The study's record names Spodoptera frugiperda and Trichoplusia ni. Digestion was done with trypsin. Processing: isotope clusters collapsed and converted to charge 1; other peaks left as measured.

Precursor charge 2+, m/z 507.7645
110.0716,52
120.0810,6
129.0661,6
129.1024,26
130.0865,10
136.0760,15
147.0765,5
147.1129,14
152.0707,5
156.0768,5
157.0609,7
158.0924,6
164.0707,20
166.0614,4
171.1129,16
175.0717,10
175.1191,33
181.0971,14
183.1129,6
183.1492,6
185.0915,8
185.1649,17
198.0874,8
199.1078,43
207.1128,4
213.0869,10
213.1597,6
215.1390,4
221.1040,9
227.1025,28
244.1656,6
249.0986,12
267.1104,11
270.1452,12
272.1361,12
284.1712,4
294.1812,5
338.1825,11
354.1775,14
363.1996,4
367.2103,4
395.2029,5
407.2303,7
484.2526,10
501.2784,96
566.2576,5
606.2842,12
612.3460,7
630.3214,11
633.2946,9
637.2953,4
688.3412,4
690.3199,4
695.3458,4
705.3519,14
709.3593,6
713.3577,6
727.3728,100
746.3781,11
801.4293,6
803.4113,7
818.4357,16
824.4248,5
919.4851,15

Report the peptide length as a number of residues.
The peptide is 9 residues long.

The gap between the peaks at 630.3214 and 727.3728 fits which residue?
The interval measures 97.0514 and matches proline (P), residue mass 97.0528.

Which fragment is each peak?
175.1191 y1 | 501.2784 y4 | 630.3214 y5 | 727.3728 y6 | 175.0717 b2 | 158.0924 y1-NH3 | 484.2526 y4-NH3 | 709.3593 y6-H2O | 157.0609 b2-H2O | 270.1452 b3-H2O | 147.0765 a2

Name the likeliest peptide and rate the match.
SSLPEPTQR
Reliability: very high, 99%
Competing matches: none close